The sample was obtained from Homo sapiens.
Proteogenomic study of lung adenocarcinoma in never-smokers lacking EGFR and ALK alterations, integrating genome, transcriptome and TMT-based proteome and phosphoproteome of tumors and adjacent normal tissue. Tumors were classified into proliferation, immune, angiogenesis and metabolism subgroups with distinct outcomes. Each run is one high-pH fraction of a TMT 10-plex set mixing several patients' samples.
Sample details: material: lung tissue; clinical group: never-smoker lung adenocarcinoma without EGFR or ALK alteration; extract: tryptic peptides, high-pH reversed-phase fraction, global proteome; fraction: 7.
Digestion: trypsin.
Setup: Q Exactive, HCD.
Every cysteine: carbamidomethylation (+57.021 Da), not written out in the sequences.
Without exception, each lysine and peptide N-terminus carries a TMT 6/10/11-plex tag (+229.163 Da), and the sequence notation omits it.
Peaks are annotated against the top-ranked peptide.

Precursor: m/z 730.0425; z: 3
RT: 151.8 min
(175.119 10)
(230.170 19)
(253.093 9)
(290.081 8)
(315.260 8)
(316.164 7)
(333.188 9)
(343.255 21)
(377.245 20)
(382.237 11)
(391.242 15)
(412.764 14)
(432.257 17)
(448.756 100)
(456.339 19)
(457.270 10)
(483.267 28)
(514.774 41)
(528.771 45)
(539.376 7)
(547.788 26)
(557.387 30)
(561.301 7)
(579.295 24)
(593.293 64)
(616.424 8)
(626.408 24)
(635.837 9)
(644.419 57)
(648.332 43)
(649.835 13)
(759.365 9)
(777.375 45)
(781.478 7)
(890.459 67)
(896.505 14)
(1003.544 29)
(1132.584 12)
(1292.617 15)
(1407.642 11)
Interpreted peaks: y1 (175.119); intact tag (230.170); HD internal (253.093); CE internal (290.081); a1 (315.260); y3-NH3 (316.164); y3 (333.188); b1 (343.255); b5-H2O++ (382.237); b5++ (391.242); y4 (432.257); b6++ (448.756); b2 (456.339); b7++ (528.771); b3-H2O (539.376); b3 (557.387); y5 (561.301); b8++ (593.293); a4 (616.424); b4-H2O (626.408); b4 (644.419); y6 (648.332); b9++ (649.835); y7-H2O (759.365); y7 (777.375); b5 (781.478); y8 (890.459); b6 (896.505); y9 (1003.544); y10 (1132.584); y11 (1292.617); y12 (1407.642)
Potential peptides:
1. LLTSHDCEILESEVTGR - 0.99
Modifications: only the fixed ones | Calculated monoisotopic mass: 2187.1044 Da | Error: +0.6 ppm | Cleavages seen: 15 of 16 | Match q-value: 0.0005 | Protein match: E3 ubiquitin-protein ligase RNF213 (RNF213, Q63HN8)